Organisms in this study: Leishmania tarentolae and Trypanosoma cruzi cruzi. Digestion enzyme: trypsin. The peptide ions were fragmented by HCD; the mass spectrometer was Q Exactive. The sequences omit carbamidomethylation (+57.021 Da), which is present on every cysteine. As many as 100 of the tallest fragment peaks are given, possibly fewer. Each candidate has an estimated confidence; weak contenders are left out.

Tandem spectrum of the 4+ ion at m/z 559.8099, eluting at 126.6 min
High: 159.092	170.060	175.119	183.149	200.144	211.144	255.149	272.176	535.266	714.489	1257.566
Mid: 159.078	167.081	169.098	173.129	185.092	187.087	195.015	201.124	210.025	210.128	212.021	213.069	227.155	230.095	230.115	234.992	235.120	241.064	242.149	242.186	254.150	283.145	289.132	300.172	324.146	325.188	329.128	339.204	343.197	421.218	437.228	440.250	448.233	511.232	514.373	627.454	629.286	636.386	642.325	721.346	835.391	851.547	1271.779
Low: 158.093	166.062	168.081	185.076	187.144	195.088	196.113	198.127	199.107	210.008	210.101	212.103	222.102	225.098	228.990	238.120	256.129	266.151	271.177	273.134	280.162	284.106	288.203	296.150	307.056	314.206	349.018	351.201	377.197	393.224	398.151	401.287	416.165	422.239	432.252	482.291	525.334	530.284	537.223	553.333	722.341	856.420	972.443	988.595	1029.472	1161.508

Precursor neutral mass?
Computed: 2235.210 Da. Method: (m/z − 1.00728) × 4.

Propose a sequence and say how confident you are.
1. CPASILWHPSVHHSLLLLR - almost certain, 99%

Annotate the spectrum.
y1-NH3 (158.09); imm(W) (159.09); y1 (175.12); a2 (230.10); int. PAS-H2O (238.12); int. PAS (256.13); y2-NH3 (271.18); y2 (288.20); int. SIL (314.21); b3 (329.13); b4-H2O (398.15); y3 (401.29); b4 (416.17); int. HPSV (421.22); int. LWH (437.23); b5-H2O (511.23); y4 (514.37); y5 (627.45); y11^2 (636.39); b6 (642.33); y6 (714.49); y7 (851.55); y8 (988.60)